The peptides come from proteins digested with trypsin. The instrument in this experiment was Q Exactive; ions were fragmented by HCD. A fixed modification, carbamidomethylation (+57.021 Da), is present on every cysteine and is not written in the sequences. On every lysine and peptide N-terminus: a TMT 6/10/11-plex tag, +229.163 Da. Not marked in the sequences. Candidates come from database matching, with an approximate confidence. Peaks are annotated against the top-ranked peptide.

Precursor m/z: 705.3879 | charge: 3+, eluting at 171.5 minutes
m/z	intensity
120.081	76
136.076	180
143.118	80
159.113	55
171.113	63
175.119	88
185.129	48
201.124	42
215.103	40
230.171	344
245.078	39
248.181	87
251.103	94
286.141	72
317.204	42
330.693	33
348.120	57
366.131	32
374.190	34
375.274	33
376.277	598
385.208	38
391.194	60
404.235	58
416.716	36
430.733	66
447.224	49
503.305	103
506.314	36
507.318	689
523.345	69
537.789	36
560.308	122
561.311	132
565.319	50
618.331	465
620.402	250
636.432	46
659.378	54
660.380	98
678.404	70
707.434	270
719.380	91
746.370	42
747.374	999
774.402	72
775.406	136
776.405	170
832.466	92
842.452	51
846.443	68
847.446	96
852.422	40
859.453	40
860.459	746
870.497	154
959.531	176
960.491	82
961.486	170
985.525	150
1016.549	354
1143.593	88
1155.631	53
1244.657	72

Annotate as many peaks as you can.
376.28: y1 +K | 507.32: y2 +M | 620.40: y3 +L | 707.43: y4 +S | 870.50: y5 +Y | 985.53: y6 +D | 1155.63: y8 +GI | 317.20: b1 +S | 404.24: b2 +S | 503.31: b3 +V | 618.33: b4 +D | 747.37: b5 +E | 860.46: b6 +L | 959.53: b7 +V | 1016.55: b8 +G | 1244.66: b10 +ID | 847.45: y13-NH3++ | 842.45: b6-H2O | 719.38: a5 | 832.47: a6 | 143.12: internal-GI-CO | 171.11: internal-GI | 201.12: internal-SL | 215.10: internal-VD | 245.08: internal-DE | 251.10: internal-YS | 286.14: internal-GID | 348.12: internal-DYS-H2O | 366.13: internal-DYS | 385.21: internal-VGID | 136.08: immonium Y | 230.17: cleaved tag

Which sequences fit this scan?
* SSVDELVGIDYSLMK 0.99

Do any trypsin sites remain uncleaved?
Zero missed sites.

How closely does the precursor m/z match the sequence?
m/z calculated: 705.3867. Resulting error: +1.7 ppm.

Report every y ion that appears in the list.
y1, y2, y3, y4, y5, y6 and y8.

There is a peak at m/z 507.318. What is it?
The ion at m/z 507.318 is y2, corresponding to the last 2 residues (MK), charge 1+.